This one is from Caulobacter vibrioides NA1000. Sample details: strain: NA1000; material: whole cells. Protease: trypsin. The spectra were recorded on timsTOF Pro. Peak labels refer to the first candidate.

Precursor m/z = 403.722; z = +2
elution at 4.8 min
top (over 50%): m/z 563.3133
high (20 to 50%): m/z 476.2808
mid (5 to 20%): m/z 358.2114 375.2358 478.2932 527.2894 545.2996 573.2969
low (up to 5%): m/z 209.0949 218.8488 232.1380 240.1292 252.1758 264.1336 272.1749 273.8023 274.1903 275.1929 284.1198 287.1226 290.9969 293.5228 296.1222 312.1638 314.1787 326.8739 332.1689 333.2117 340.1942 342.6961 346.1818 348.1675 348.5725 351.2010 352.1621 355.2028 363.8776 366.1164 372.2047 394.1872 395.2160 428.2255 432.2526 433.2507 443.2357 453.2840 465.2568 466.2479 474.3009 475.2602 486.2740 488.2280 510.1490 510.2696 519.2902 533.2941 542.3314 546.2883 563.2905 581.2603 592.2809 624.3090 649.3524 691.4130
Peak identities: y2 274.1903, y3-NH3 358.2114, y3 375.2358, prec-NH3++ 395.2160, y4 476.2808, y5-H2O 545.2996, y5-NH3 546.2883, y5 563.3133, y6 691.4130
What it could be: {"DKSTTVR": "99%"}
Mods: none; Theoretical neutral mass: 805.4294 Da; Species: Caulobacter vibrioides; Precursor neutral mass: 805.429 Da